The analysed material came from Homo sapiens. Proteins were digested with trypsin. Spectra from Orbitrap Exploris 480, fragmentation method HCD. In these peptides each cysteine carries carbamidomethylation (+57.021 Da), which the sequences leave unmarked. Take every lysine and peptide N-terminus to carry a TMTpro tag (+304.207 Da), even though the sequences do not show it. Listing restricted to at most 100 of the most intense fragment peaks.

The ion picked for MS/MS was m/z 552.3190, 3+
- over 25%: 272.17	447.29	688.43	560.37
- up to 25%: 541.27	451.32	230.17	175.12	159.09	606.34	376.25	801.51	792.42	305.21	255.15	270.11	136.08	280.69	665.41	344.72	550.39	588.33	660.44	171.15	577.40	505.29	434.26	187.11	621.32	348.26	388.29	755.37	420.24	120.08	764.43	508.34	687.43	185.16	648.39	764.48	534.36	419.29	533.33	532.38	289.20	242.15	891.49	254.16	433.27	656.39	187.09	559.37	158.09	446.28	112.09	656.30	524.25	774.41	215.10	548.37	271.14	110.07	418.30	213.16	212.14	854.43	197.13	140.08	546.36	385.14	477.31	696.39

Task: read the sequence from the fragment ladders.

With a charge of 3+, the precursor at m/z 552.3190 amounts to 1653.935 Da as a neutral molecule.

y series, read from the C-terminus, starting from water plus a proton (19.018):
y1 175.12: +156.10 = R
y2 272.17: +97.05 = P
y ion 541.27: +269.10 = residues not identified by this step
y ion 656.30: +115.03 = D
y ion 755.37: +99.07 = V
y ion 854.43: +99.06 = V
The last y ion falls 800.51 short of MH+, which corresponds to residues not identified by this step

b ladder from the N-terminus, baseline proton = 1.007:
b1 376.25: +375.24 = A with the terminal +304.21
b2 447.29: +71.04 = A
b3 560.37: +113.08 = L/I
b4 688.43: +128.06 = Q
b5 801.51: +113.08 = L/I

Partial sequence: AALQLVVD(269.10 Da)PR. L is written for L/I.

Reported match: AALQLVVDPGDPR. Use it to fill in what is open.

269.10 = PGD (calculated 269.101)
The peptide's calculated mass is 1653.937 Da.

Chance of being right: 99%
Peak assignments:
272.17  y2
447.29  b2
688.43  b4
560.37  b3
541.27  y5
175.12  y1
376.25  b1
801.51  b5
305.21  tag ion
255.15  y2-NH3
270.11  DPG internal
660.44  a4
187.11  VD-CO internal
348.26  a1
755.37  y7
185.16  LV-CO internal
419.29  a2
532.38  a3
242.15  LQ internal
254.16  y2-H2O
158.09  y1-NH3
112.09  R-NH3 immonium
656.30  y6
524.25  y5-NH3
215.10  VD internal
271.14  y5++
213.16  LV internal
854.43  y8
385.14  DPGD internal
Apparently also in the isolation window: EATWVVDVK/3 at m/z 552.33, with y1 451.32, b2 505.29, y2 550.39, b3 606.34, y3 665.41, y4 764.48, b4 792.42, b5 891.49